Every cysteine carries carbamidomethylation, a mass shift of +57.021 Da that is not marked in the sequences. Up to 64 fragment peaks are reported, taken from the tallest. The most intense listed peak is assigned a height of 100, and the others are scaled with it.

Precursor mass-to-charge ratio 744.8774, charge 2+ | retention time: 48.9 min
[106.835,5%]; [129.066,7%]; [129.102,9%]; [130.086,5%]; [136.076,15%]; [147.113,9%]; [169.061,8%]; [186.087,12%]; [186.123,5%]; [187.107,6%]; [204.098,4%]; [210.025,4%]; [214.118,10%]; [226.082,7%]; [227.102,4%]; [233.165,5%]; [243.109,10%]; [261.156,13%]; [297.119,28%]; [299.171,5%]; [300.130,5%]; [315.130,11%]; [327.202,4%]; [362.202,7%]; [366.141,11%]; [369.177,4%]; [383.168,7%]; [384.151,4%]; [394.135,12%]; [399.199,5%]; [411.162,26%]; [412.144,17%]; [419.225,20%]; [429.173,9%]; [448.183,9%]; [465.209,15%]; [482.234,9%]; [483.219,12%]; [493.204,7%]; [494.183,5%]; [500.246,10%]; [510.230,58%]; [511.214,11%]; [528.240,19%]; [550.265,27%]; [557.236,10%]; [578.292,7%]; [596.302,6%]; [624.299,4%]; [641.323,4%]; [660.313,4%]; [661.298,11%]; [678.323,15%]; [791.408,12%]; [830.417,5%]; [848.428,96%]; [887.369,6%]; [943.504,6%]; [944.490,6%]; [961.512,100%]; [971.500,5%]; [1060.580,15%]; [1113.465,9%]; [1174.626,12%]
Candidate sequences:
#1 EGQNVIGLQMGTNK	favoured
#2 EGQNVIGIQMGTNK	outside chance
Leucine and isoleucine cannot be told apart here.
Precursor neutral mass: 1487.740 Da
Peak assignments for the first candidate: y1 (147.113); y2 (261.156); y3 (362.202); y4 (419.225); y5 (550.265); y6 (678.323); y7 (791.408); y8 (848.428); y9 (961.512); y10 (1060.580); y11 (1174.626); b3 (315.130); b4 (429.173); b5 (528.240); b6 (641.323); y1-H2O (129.102); y1-NH3 (130.086); y6-H2O (660.313); y6-NH3 (661.298); y8-H2O (830.417); y9-H2O (943.504); y9-NH3 (944.490); b2-H2O (169.061); b3-H2O (297.119); b4-H2O (411.162); b4-NH3 (412.144); b5-H2O (510.230); b5-NH3 (511.214); b6-NH3 (624.299); a5 (500.246); int. GQ (186.087); int. NV-CO (186.123); int. NV (214.118); int. QN (243.109); int. GLQ (299.171); int. GQN (300.130); int. NVI (327.202); int. GQNV (399.199)

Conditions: The sample under study is from Porites lobata. Coral host S9 fraction in 6 M urea, centrifuged to remove zooxanthellae; reduced, alkylated, trypsin-digested; nanoLC C18 (5-35% acetonitrile, 90 min) on Q Exactive, top-20 DDA, triplicate injections, QC every 5th injection. Sample conditions: material: coral fragment; extract: host S9 post-mitochondrial protein fraction, tryptic digest. Digestion protease: trypsin. These are HCD spectra acquired on Q Exactive.